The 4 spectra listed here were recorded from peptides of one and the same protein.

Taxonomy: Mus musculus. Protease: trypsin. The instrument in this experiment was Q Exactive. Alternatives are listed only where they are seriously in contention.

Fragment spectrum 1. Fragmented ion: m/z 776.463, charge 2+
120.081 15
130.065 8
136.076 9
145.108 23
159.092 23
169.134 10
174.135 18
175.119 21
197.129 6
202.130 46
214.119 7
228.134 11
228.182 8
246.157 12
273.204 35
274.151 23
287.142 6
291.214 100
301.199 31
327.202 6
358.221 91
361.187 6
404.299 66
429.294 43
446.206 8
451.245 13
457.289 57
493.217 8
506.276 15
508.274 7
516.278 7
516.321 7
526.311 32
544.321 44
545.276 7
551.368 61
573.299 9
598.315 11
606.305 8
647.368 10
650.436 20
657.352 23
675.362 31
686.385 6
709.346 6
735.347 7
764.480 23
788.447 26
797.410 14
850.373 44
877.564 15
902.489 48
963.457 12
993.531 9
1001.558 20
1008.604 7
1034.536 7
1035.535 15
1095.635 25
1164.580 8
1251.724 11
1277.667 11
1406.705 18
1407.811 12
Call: (itraq4)-GVGVSMLNVFLK(itraq4)
Estimated confidence: very strong
Fragment assignments:
y1: 291.214
y2: 404.299
y3: 551.368
y4: 650.436
y5: 764.480
y6: 877.564
y7: 1008.604
y8: 1095.635
y10: 1251.724
b1: 202.130
b2: 301.199
b3: 358.221
b4: 457.289
b5: 544.321
b6: 675.362
b7: 788.447
b8: 902.489
b9: 1001.558
b5-H2O: 526.311
b6-H2O: 657.352
a1: 174.135
a2: 273.204
a4: 429.294
a6: 647.368
internal-NV: 214.119
internal-LN: 228.134
internal-LNV: 327.202
internal-NVF: 361.187
internal-SMLN: 446.206
Imm-F: 120.081
cleaved tag: 145.108

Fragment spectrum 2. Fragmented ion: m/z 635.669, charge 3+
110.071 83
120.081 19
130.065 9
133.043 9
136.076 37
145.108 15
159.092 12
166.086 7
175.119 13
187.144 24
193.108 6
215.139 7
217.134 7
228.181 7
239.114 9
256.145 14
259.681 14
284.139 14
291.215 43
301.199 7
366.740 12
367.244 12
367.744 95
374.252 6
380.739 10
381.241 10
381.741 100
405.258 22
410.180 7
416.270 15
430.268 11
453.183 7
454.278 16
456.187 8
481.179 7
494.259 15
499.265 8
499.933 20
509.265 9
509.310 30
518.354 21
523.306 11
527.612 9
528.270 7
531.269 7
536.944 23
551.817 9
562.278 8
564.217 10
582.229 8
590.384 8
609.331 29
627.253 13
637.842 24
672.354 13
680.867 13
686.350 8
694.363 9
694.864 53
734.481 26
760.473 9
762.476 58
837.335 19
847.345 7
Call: (itraq4)-TK(itraq4)PFPWGDGNHTLF
Estimated confidence: very strong
Fragment assignments:
y1: 166.086
b2: 518.354
b2^2+: 259.681
b4: 762.476
b4^2+: 381.741
b5^2+: 430.268
b6^2+: 523.306
b7^2+: 551.817
b8^2+: 609.331
b9^2+: 637.842
b10^2+: 694.864
y4-H2O: 499.265
b10-NH3^2+: 686.350
a4: 734.481
internal-GNHT: 410.180
internal-PWGD: 456.187
internal-PWGDGN: 627.253
Imm-H: 110.071
Imm-F: 120.081
Imm-W: 159.092
cleaved tag: 145.108

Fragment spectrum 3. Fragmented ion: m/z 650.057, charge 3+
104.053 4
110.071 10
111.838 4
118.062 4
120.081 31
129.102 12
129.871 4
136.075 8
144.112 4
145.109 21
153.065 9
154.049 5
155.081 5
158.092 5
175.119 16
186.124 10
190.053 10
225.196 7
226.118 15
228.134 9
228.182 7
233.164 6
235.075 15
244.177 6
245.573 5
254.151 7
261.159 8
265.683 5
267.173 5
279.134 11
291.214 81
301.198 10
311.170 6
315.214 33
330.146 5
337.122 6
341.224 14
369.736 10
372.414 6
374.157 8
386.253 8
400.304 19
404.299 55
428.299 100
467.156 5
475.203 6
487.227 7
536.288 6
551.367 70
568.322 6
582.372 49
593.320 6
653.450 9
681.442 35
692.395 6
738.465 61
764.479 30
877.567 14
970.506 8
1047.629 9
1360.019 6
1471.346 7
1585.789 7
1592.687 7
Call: (itraq4)-VALPGVGVSM(ox)LNVFLK(itraq4)
Estimated confidence: very strong
Fragment assignments:
y1: 291.214
y2: 404.299
y3: 551.367
y5: 764.479
y6: 877.567
b1: 244.177
b2: 315.214
b3: 428.299
b5: 582.372
b6: 681.442
b7: 738.465
y8-CH4SO: 1047.629
a3: 400.304
a6: 653.450
internal-PG: 155.081
internal-LN: 228.134
internal-FL-CO: 233.164
internal-SM(ox): 235.075
internal-PGV: 254.151
internal-FL: 261.159
internal-PGVG: 311.170
Imm-M: 104.053
Imm-F: 120.081
cleaved tag: 145.109

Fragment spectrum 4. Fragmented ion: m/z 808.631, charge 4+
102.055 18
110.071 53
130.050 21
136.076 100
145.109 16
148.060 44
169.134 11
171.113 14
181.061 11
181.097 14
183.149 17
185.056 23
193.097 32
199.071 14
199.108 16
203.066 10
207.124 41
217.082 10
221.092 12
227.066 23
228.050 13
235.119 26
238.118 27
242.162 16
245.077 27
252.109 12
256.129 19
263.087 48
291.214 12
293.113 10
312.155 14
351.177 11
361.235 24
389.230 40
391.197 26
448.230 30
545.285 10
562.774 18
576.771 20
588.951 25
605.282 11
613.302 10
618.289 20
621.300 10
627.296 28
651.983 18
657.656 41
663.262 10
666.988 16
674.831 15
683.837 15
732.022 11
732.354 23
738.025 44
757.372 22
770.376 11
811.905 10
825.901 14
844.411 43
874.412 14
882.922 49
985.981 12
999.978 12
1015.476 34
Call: (itraq4)-PFPWGDGNHTLFHNPHVNPLPTGYEDE
Estimated confidence: very strong
Fragment assignments:
y1: 148.060
y2: 263.087
b1: 242.162
b2: 389.230
b6: 844.411
b8: 1015.476
b9^2+: 576.771
b10^2+: 627.296
b11^2+: 683.837
b12^2+: 757.372
b13^2+: 825.901
b14^2+: 882.922
b14^3+: 588.951
b15^3+: 621.300
b16^2+: 999.978
b16^3+: 666.988
b18^3+: 738.025
b19^3+: 770.376
y1-H2O: 130.050
y2-H2O: 245.077
b10-H2O^2+: 618.289
b11-H2O^2+: 674.831
b14-NH3^2+: 874.412
a2: 361.235
internal-PT-CO: 171.113
internal-PT-H2O: 181.097
internal-GY-CO: 193.097
internal-PT: 199.108
internal-PH-CO: 207.124
internal-GY: 221.092
internal-PH: 235.119
internal-PTG-H2O: 238.118
internal-NH: 252.109
internal-PTG: 256.129
internal-YE: 293.113
internal-HVN: 351.177
internal-NPHV: 448.230
internal-PHVNP: 545.285
internal-PTGYED: 663.262
Imm-E: 102.055
Imm-H: 110.071
Imm-Y: 136.076
cleaved tag: 145.109

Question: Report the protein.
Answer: Cytochrome c oxidase subunit 6A1, mitochondrial (Cox6a1, P43024).

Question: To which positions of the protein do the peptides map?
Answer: VALPGVGVSMLNVFLK (47-62), GVGVSMLNVFLK (51-62), TKPFPWGDGNHTLF (83-96), PFPWGDGNHTLFHNPHVNPLPTGYEDE (85-111).

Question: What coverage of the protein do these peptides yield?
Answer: The sequence coverage is 45 of 111 residues, equal to 41%.